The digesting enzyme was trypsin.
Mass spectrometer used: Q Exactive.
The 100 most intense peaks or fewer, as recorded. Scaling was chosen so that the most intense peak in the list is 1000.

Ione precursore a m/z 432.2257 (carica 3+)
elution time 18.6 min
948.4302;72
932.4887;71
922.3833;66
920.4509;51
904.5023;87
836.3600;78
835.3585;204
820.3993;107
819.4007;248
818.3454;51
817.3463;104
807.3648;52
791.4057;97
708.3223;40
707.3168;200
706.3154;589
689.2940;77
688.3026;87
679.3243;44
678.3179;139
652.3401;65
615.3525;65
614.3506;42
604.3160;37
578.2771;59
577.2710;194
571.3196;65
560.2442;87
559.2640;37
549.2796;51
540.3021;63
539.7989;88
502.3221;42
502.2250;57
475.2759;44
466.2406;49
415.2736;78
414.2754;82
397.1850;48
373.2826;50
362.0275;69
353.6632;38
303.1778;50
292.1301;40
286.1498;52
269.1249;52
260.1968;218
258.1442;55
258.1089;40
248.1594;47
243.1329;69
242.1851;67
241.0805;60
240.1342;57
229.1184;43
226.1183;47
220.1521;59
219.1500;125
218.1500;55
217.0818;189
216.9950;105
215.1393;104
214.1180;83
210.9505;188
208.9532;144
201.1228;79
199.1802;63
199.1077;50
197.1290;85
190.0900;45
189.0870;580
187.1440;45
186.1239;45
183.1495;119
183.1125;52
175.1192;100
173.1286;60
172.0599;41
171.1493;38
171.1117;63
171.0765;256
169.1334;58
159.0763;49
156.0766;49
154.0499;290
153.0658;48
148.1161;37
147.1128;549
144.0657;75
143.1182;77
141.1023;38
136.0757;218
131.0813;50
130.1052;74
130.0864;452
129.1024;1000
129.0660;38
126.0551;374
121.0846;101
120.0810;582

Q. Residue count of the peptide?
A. Length: 10 residues.

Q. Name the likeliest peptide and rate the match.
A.
1. SEERYQEIIK (99%)

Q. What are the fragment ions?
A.
129.1024 → y1-H2O
130.0864 → y1-NH3
130.1052 → y1-H2O isotope
136.0757 → Y immonium
147.1128 → y1
148.1161 → y1 isotope
187.1440 → y3++
189.0870 → a2
190.0900 → a2 isotope
217.0818 → b2
242.1851 → y2-H2O
260.1968 → y2
373.2826 → y3
475.2759 → y7++
502.2250 → b4
502.3221 → y4
539.7989 → y8++
540.3021 → y8++ isotope
577.2710 → int(ERYQ)
578.2771 → int(ERYQ) isotope
604.3160 → y9++
922.3833 → b7